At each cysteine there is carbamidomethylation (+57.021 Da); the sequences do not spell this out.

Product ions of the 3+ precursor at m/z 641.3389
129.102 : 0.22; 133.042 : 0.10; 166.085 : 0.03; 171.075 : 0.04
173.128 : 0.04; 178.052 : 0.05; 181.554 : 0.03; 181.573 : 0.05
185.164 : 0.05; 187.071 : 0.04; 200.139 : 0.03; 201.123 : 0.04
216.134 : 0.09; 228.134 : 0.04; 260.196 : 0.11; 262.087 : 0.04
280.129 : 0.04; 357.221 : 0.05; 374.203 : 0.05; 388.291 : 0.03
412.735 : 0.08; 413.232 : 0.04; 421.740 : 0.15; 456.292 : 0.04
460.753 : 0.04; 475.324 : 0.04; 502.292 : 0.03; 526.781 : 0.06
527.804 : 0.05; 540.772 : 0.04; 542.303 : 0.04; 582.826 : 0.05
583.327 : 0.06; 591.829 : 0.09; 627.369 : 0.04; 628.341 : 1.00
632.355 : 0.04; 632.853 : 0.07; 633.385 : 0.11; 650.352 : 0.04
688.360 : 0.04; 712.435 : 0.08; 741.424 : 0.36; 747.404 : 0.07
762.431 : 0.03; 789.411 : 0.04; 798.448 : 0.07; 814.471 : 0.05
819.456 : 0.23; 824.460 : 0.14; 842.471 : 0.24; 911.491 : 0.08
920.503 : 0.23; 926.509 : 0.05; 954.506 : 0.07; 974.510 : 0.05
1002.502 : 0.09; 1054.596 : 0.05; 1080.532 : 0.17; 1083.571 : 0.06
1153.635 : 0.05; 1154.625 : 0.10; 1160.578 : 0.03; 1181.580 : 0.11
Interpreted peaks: 628.341 is b6, 741.424 is b7, 842.471 is b8, 920.503 is y9, 819.456 is y8, 1080.532 is y10, 421.740 is b8^2, 824.460 is b8-H2O, 1181.580 is y11, 260.196 is y2, 133.042 is imm. C(cam), 1002.502 is b9, 216.134 is internal SK, 412.735 is b8-H2O^2, 814.471 is a8, 374.203 is internal GTSK, 974.510 is a9, 357.221 is b3, 540.772 is y10^2, 456.292 is b4, 173.128 is internal VT-CO, 460.753 is y9^2, 187.071 is internal GE, 475.324 is y4, 262.087 is internal TC, 201.123 is internal VT, 762.431 is y7, 1160.578 is b11, 388.291 is y3
Top hit: RVTVGDITCTGEGTSKKL
Match probability: 99%
Modifications: only the fixed ones
Error: +0.5 ppm
Matched intensity: 64%
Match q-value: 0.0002
Protein: Interferon-inducible double-stranded RNA-dependent protein kinase activator A (PRKRA, O75569)
Location: 69-86

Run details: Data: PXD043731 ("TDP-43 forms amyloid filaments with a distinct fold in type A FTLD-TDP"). The biological source of the sample is Homo sapiens. Enzyme: chymotrypsin. Setup: Orbitrap Eclipse, HCD.